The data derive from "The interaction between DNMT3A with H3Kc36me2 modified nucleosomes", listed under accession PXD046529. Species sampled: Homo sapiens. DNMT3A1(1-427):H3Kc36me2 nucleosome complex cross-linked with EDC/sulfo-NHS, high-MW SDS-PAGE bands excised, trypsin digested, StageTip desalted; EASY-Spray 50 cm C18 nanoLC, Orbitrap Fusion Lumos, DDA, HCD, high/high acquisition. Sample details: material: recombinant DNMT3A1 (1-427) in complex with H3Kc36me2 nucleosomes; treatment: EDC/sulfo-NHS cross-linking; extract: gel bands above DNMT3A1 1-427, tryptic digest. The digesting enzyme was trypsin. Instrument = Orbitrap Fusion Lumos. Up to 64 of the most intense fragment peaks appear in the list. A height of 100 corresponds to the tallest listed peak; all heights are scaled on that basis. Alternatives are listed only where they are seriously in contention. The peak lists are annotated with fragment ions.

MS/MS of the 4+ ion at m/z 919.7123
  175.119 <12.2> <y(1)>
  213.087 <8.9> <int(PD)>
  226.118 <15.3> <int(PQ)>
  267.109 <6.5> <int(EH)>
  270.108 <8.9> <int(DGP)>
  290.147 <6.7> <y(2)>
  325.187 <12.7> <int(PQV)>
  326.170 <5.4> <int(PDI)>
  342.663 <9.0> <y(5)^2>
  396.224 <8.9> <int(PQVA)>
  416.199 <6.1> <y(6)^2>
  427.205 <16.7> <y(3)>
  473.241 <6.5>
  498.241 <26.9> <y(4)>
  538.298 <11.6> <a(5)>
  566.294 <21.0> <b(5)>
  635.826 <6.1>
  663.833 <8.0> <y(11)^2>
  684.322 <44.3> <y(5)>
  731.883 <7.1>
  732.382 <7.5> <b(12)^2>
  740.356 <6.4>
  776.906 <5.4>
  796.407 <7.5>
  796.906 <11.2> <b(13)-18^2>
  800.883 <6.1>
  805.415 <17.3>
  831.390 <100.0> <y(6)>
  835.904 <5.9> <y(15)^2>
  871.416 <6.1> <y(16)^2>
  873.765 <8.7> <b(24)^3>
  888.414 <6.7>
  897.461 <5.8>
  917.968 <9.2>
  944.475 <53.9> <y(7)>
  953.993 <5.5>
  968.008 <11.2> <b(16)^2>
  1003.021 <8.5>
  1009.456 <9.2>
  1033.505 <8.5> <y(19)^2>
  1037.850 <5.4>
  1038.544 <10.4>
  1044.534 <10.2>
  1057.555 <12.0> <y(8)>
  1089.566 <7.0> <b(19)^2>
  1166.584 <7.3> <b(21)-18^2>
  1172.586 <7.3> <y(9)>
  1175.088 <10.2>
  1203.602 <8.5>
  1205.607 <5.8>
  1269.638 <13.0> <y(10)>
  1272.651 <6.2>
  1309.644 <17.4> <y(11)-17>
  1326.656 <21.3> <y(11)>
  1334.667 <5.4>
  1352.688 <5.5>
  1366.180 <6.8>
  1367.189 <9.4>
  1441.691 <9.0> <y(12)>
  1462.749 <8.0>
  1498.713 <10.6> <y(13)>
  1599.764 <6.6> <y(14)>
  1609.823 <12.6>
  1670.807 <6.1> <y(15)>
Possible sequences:
* VTVEHPDKLEEK[Carboxymethyl]FPQVAATGDGPDIIFWAHDR, 35%
* VTVEHPDK[Carboxymethyl]LEEKFPQVAATGDGPDIIFWAHDR, 35%
Positional isomers that this scan does not fully resolve.
Neutral mass: 3674.820 Da